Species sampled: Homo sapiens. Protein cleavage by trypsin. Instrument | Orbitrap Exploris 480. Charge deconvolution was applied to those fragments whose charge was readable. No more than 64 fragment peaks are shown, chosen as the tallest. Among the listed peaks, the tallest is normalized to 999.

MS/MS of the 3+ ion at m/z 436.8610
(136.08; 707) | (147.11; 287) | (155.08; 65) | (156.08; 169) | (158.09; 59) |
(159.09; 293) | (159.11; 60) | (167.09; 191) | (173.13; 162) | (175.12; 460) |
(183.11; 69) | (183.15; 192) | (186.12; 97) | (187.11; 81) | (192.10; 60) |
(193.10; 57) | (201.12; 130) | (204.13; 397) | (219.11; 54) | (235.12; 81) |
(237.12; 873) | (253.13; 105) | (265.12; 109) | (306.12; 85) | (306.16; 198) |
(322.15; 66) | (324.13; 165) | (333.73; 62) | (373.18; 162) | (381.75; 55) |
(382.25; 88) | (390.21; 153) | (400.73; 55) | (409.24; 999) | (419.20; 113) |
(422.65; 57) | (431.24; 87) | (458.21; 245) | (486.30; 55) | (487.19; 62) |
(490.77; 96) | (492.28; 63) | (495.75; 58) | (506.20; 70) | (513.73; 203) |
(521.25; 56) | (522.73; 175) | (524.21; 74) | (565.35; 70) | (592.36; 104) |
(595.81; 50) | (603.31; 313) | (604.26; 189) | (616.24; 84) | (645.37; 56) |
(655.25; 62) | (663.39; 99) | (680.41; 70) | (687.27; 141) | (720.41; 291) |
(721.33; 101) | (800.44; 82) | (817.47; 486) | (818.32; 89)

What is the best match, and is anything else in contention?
{"TYEH(+57.02)EAMWGK": "85%"}

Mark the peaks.
147.11 (y1), 204.13 (y2), 390.21 (y3), 521.25 (y4), 721.33 (y6), 458.21 (y7 2+), 522.73 (y8 2+), 604.26 (y9 2+), 265.12 (b2), 186.12 (y2-H2O), 187.11 (y2-NH3), 373.18 (y3-NH3), 513.73 (y8-H2O 2+), 237.12 (a2), 487.19 (internal YEH(+57.02)), 524.21 (internal EH(+57.02)EA), 616.24 (internal YEH(+57.02)E), 136.08 (Y immonium), 159.09 (W immonium)

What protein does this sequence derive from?
Serine-protein kinase ATM (ATM, Q13315), residues 2035 to 2044.